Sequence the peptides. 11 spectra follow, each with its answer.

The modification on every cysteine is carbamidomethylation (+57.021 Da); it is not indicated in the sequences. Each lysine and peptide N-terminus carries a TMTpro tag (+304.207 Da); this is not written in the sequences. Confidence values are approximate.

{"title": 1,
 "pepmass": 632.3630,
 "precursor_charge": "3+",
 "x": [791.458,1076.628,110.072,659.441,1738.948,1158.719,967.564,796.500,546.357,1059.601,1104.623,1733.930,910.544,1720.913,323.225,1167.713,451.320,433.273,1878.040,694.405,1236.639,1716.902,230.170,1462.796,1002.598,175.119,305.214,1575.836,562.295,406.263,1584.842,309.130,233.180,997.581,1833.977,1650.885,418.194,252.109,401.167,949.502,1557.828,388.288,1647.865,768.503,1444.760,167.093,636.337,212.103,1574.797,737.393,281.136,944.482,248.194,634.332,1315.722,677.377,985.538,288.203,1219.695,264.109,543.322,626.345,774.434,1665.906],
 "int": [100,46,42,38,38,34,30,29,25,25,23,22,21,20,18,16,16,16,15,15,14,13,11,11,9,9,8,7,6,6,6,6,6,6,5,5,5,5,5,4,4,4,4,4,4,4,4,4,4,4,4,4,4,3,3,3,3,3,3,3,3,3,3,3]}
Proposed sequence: QLIHNGHPNEK
Estimated confidence: 99%
Formula: C71[13C]14H137N21[15N]4O23
Precursor mass error: +0.1 ppm
Matched intensity: 57%
Protein: Spectrin beta chain (LOC103066834, A0A9F2N7W4)
Order not shown by the fragments: none
Assigned peaks: {"immonium H": 110.07, "PN internal": 212.10, "HN internal": 252.11, "cleaved tag": 305.21, "HNG internal": 309.13, "b1": 433.27, "y1": 451.32, "b2": 546.36, "b3": 659.44, "y3-NH3": 677.38, "y3": 694.41, "a4": 768.50, "y4-NH3": 774.43, "y4": 791.46, "b4": 796.50, "b5": 910.54, "b6": 967.56, "y6": 985.54, "a7": 1076.63, "b7": 1104.62, "y8": 1236.64, "b9": 1315.72, "b10": 1444.76, "y10": 1462.80}

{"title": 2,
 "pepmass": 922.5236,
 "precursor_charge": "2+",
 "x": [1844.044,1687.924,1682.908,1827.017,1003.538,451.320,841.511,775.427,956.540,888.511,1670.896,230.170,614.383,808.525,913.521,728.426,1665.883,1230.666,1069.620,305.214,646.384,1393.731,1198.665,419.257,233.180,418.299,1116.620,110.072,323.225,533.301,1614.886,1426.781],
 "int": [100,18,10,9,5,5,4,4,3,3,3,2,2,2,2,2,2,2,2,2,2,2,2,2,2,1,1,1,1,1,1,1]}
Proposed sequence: NNLEIDLNYK
Estimated confidence: 99%
Formula: C70[13C]14H136N16[15N]4O25
Precursor mass error: -0.5 ppm
Matched intensity: 73%
Protein: non-specific serine/threonine protein kinase (ROCK1, A0A9F5MXX4)
Order not shown by the fragments: none
Assigned peaks: {"cleaved tag": 305.21, "b1": 419.26, "y1": 451.32, "b2": 533.30, "y2": 614.38, "b3": 646.38, "y3": 728.43, "b4": 775.43, "y4": 841.51, "b5": 888.51, "precursor-H2O++": 913.52, "y5": 956.54, "b6": 1003.54, "y6": 1069.62, "b7": 1116.62, "y7": 1198.67, "b8": 1230.67, "b9": 1393.73, "precursor": 1844.04}

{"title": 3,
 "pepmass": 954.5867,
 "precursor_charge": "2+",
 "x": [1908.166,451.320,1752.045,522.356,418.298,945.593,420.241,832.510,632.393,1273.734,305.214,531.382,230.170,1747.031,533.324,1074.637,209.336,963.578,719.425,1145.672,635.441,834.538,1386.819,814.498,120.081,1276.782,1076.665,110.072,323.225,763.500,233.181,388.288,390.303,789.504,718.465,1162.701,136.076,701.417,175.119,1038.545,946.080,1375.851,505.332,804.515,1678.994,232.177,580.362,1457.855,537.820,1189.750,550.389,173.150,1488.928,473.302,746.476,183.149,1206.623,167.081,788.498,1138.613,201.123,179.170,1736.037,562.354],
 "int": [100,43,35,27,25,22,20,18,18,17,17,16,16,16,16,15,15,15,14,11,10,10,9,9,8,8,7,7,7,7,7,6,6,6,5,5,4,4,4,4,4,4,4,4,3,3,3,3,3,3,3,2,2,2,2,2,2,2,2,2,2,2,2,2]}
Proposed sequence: DIVSLIEAQIAK
Estimated confidence: 99%
Formula: C74[13C]14H152N16[15N]4O25
Precursor mass error: -0.0 ppm
Matched intensity: 66%
Protein: Pre-mRNA cleavage complex 2 protein Pcf11 (PCF11, A0A9F2WCH9)
Order not shown by the fragments: none
Assigned peaks: {"SL internal": 201.12, "cleaved tag": 305.21, "b1": 420.24, "y1": 451.32, "a2": 505.33, "y2": 522.36, "b2": 533.32, "b3": 632.39, "y3": 635.44, "b4-H2O": 701.42, "b4": 719.43, "y4-NH3": 746.48, "y4": 763.50, "a5": 804.52, "b5-H2O": 814.50, "b5": 832.51, "y5": 834.54, "b6": 945.59, "precursor-NH3++": 946.08, "y6": 963.58, "b7": 1074.64, "y7": 1076.67, "b8": 1145.67, "y8": 1189.75, "b9": 1273.73, "y9": 1276.78, "y10": 1375.85, "b10": 1386.82, "b11": 1457.86, "y11": 1488.93, "precursor": 1908.17}

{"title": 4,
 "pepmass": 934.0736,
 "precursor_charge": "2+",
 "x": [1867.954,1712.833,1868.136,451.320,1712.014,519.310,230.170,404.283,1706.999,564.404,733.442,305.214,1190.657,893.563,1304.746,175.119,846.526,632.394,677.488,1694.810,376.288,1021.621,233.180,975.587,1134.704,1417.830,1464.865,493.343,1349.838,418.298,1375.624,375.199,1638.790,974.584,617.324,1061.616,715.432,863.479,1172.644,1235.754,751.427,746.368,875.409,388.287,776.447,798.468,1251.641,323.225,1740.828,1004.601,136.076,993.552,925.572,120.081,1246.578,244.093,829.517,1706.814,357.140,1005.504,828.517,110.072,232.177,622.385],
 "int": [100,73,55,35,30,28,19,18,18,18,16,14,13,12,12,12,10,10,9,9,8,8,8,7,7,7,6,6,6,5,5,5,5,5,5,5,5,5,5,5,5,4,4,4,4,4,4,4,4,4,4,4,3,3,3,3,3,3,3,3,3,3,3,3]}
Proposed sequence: VDLTLQSEILK
Estimated confidence: 99%
Formula: C72[13C]14H149N15[15N]4O25
Precursor mass error: +0.2 ppm
Matched intensity: 33%
Protein: Mitochondrial proton/calcium exchanger protein-like (LOC103055850, A0A9F5MYE3)
Order not shown by the fragments: none
Assigned peaks: {"cleaved tag": 305.21, "a1": 376.29, "b1": 404.28, "y1": 451.32, "b2": 519.31, "y2": 564.40, "b3": 632.39, "y3": 677.49, "b4-H2O": 715.43, "b4": 733.44, "b5-H2O": 828.52, "b5": 846.53, "y5": 893.56, "b6": 974.58, "y6-NH3": 1004.60, "y6": 1021.62, "b7": 1061.62, "y7": 1134.70, "b8-H2O": 1172.64, "b8": 1190.66, "y8": 1235.75}

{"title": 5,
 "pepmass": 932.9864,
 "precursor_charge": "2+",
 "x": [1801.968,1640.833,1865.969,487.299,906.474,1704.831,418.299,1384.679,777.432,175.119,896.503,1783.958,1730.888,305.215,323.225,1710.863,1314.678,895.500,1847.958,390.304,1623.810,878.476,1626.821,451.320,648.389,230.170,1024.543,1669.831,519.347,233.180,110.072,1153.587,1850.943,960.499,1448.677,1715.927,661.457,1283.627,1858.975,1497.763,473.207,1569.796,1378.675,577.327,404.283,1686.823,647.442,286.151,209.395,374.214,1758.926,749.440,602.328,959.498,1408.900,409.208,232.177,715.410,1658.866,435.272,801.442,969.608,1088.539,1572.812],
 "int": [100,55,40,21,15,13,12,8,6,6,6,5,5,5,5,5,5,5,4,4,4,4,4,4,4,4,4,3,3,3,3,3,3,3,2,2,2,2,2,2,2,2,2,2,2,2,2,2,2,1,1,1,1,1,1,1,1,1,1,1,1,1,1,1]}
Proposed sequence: LTEEEPM(+15.99)LDLAQR
Estimated confidence: 99%
Formula: C73[13C]7H134N18[15N]2O28S
Precursor mass error: +0.5 ppm
Matched intensity: 26%
Protein: 28S ribosomal protein S34, mitochondrial (MRPS34, A0A9F2QWF2)
Order not shown by the fragments: P6-M7, A11-Q12
Assigned peaks: {"y1": 175.12, "y2-NH3": 286.15, "cleaved tag": 305.22, "y3": 374.21, "a1": 390.30, "b1": 418.30, "y4": 487.30, "b2": 519.35, "y5": 602.33, "b3": 648.39, "y6": 715.41, "a4": 749.44, "b4": 777.43, "a5": 878.48, "y8-CH4SO": 895.50, "b5": 906.47, "y8": 959.50, "y9-CH4SO": 1024.54, "y9": 1088.54, "y10-CH4SO": 1153.59, "b9-CH4SO": 1314.68, "b9": 1378.68}

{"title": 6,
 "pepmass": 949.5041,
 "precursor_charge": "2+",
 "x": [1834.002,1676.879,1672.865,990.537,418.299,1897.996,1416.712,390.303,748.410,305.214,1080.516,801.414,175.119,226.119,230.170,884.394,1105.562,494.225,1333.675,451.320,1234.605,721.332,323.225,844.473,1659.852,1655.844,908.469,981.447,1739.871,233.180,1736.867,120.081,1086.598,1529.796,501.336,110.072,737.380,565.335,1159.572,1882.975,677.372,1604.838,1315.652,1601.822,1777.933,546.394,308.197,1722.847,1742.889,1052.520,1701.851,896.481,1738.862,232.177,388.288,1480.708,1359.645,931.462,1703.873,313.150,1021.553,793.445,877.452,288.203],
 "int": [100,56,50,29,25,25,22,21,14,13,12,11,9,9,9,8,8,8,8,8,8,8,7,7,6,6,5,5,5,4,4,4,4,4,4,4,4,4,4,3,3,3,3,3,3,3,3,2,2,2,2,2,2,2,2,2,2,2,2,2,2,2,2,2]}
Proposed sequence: IM(+15.99)VEDLEAGQGFLR
Estimated confidence: 99%
Formula: C77[13C]7H137N19[15N]2O26S
Precursor mass error: -0.2 ppm
Matched intensity: 38%
Protein: non-specific serine/threonine protein kinase (ALPK3, A0A9F2MY22)
Order not shown by the fragments: G9-F12
Assigned peaks: {"immonium F": 120.08, "y1": 175.12, "y2": 288.20, "cleaved tag": 305.21, "a1": 390.30, "b1": 418.30, "b2-CH4SO": 501.34, "b2": 565.34, "y6": 677.37, "y7": 748.41, "b4": 793.45, "b5-CH4SO": 844.47, "y8": 877.45, "b5": 908.47, "y9": 990.54, "b6": 1021.55, "b7-CH4SO": 1086.60, "y10": 1105.56, "y11": 1234.61, "y12-H2O": 1315.65, "y12": 1333.68, "y13-CH4SO": 1416.71, "y13": 1480.71, "precursor": 1898.00}

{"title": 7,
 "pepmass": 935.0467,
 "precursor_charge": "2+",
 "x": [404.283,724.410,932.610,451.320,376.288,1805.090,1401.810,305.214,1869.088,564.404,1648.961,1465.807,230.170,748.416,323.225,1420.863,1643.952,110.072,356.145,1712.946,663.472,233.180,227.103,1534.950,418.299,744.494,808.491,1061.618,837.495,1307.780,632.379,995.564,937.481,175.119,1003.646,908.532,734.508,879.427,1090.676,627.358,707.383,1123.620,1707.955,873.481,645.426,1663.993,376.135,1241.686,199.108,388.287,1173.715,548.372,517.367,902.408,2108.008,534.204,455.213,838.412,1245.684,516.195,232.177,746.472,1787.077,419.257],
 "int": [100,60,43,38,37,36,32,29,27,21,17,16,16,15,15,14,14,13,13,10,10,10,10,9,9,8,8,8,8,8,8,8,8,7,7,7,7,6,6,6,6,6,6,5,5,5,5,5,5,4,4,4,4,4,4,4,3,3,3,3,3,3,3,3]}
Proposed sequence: VPMM(+15.99)SAPTAVLK
Estimated confidence: 98%
Formula: C71[13C]14H147N15[15N]4O22S2
Precursor mass error: +1.5 ppm
Matched intensity: 50%
Protein: Pigment epithelium-derived factor (SERPINF1, A0A9F2REC2)
Order not shown by the fragments: P2-M3, P7-T8
Assigned peaks: {"PT internal": 199.11, "cleaved tag": 305.21, "PMM(+15.99) internal": 376.14, "a1": 376.29, "b1": 404.28, "y1": 451.32, "PMM(+15.99)SA internal": 534.20, "y2": 564.40, "b3": 632.38, "y3": 663.47, "y4": 734.51, "b6-CH4SO": 873.48, "y6": 932.61, "b6": 937.48, "y7": 1003.65, "y8": 1090.68, "y9-CH4SO": 1173.72, "b10-CH4SO": 1241.69, "y11-CH4SO": 1401.81, "y11": 1465.81, "precursor": 1869.09}

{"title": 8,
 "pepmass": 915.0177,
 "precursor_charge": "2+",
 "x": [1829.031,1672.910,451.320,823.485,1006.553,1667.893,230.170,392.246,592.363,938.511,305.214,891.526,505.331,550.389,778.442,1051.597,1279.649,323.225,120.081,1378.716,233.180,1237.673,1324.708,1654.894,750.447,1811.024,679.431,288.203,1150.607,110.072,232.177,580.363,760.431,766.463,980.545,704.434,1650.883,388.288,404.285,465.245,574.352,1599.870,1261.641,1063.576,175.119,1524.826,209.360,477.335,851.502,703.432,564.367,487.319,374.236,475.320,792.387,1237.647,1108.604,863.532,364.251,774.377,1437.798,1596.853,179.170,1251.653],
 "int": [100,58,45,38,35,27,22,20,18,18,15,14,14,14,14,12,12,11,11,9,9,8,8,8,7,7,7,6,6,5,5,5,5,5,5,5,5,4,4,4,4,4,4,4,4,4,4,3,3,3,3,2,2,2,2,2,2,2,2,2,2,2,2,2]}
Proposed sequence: SLSWLDGSEVK
Estimated confidence: 99%
Formula: C70[13C]14H135N15[15N]4O25
Precursor mass error: -1.0 ppm
Matched intensity: 65%
Protein: Lymphocyte antigen 75 (LY75, A0A9F3W388)
Order not shown by the fragments: none
Assigned peaks: {"cleaved tag": 305.21, "a1": 364.25, "b1": 392.25, "y1": 451.32, "a2": 477.34, "b2-H2O": 487.32, "b2": 505.33, "y2": 550.39, "a3": 564.37, "b3-H2O": 574.35, "b3": 592.36, "y3": 679.43, "a4": 750.45, "b4-H2O": 760.43, "y4": 766.46, "b4": 778.44, "y5": 823.49, "a5": 863.53, "b5": 891.53, "y6": 938.51, "b6": 1006.55, "y7": 1051.60, "b7": 1063.58, "b8": 1150.61, "y8": 1237.67, "a9": 1251.65, "b9-H2O": 1261.64, "b9": 1279.65, "y9": 1324.71, "b10": 1378.72, "y10": 1437.80, "precursor": 1829.03}

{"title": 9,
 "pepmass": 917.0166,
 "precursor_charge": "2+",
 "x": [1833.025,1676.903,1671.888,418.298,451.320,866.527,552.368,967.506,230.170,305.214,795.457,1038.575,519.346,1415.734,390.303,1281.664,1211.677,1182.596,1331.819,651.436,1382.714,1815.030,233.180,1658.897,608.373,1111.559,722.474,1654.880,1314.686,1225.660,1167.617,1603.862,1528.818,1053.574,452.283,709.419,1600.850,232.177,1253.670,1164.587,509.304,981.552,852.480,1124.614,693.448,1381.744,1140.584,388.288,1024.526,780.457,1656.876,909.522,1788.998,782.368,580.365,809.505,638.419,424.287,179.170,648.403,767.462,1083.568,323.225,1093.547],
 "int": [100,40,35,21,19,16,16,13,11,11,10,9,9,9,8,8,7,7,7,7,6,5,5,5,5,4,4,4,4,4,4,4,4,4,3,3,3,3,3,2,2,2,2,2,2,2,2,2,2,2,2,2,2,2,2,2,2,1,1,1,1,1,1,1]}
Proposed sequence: FGVTAGSSELEK
Estimated confidence: 90%
Formula: C69[13C]14H135N15[15N]4O26
Precursor mass error: +0.5 ppm
Matched intensity: 36%
Protein: COMM domain-containing protein 7 (COMMD7, A0A9F5IIU7)
Order not shown by the fragments: G6-S7, S8-E9
Assigned peaks: {"cleaved tag": 305.21, "a1": 424.29, "y1": 451.32, "b1": 452.28, "b2": 509.30, "y2": 580.37, "b3": 608.37, "y3": 693.45, "b4": 709.42, "b5": 780.46, "y5": 909.52, "y7": 1053.57, "y8": 1124.61, "b9": 1140.58, "y9": 1225.66, "b10": 1253.67, "y11": 1381.74, "b11": 1382.71, "precursor": 1833.03}

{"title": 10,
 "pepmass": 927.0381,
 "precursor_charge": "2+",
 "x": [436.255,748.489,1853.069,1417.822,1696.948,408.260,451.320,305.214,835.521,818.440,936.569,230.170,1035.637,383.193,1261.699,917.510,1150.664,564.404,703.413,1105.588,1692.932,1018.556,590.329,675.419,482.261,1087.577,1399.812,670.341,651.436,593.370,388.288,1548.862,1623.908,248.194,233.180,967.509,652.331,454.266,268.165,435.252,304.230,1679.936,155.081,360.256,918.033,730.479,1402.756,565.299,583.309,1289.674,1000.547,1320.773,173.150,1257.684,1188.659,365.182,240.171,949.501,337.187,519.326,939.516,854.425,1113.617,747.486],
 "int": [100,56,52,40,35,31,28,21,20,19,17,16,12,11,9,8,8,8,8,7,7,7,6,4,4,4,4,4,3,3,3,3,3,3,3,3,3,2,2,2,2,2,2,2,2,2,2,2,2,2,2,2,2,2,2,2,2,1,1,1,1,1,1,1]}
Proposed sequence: MPGIDVTSPSLK
Estimated confidence: 99%
Formula: C70[13C]14H143N15[15N]4O24S
Precursor mass error: -0.5 ppm
Matched intensity: 80%
Protein: LOW QUALITY PROTEIN: neuroblast differentiation-associated protein AHNAK-like (LOC103063636, A0A9F5N5L0)
Order not shown by the fragments: none
Assigned peaks: {"PG internal": 155.08, "PGI internal": 268.17, "cleaved tag": 305.21, "PGID internal": 383.19, "a1": 408.26, "b1": 436.26, "y1": 451.32, "PGIDV internal": 482.26, "y2": 564.40, "PGIDVT internal": 583.31, "b3": 590.33, "y3": 651.44, "a4": 675.42, "b4": 703.41, "y4-H2O": 730.48, "y4": 748.49, "b5": 818.44, "y5": 835.52, "b6": 917.51, "precursor-H2O++": 918.03, "y6": 936.57, "b7-H2O": 1000.55, "b7": 1018.56, "y7": 1035.64, "b8-H2O": 1087.58, "b8": 1105.59, "y8": 1150.66, "b10": 1289.67, "y10": 1320.77, "y11-H2O": 1399.81, "b11": 1402.76, "y11": 1417.82, "precursor": 1853.07}

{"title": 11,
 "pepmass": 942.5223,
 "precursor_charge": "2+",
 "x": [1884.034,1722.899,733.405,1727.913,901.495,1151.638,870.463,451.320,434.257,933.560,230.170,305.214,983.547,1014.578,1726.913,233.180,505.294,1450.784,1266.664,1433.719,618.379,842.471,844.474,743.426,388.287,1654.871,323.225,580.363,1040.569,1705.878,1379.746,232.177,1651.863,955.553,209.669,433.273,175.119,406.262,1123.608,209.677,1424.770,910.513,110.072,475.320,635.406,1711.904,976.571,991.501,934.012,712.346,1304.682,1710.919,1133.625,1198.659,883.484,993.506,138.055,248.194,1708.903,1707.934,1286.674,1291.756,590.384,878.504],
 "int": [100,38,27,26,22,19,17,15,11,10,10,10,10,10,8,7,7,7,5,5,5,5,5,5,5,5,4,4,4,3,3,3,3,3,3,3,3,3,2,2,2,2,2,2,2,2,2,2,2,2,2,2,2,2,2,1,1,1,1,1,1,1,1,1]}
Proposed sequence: EALDHLGTYEK
Estimated confidence: 99%
Formula: C72[13C]14H136N16[15N]4O26
Precursor mass error: +0.8 ppm
Matched intensity: 66%
Protein: N-alpha-acetyltransferase 15, NatA auxiliary subunit (NAA15, A0A9F2QY55)
Order not shown by the fragments: none
Assigned peaks: {"immonium H": 110.07, "cleaved tag": 305.21, "a1": 406.26, "b1": 434.26, "y1": 451.32, "b2": 505.29, "y2": 580.36, "a3": 590.38, "b3": 618.38, "b4": 733.41, "y3": 743.43, "a5": 842.47, "y4": 844.47, "b5": 870.46, "y5-H2O": 883.48, "y5": 901.50, "precursor-NH3++": 934.01, "a6": 955.55, "b6": 983.55, "y6": 1014.58, "b7": 1040.57, "b8-H2O": 1123.61, "y7-H2O": 1133.63, "y7": 1151.64, "y8": 1266.66, "b9-H2O": 1286.67, "b9": 1304.68, "y9": 1379.75, "b10": 1433.72, "y10": 1450.78, "precursor": 1884.03}

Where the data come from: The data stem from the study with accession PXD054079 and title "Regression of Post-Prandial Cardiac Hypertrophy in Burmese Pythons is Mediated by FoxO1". Material from Python bivittatus was analysed. For digestion, trypsin was used. The measurements were made on Q Exactive HF-X. Charge deconvolution was applied to those fragments whose charge was readable.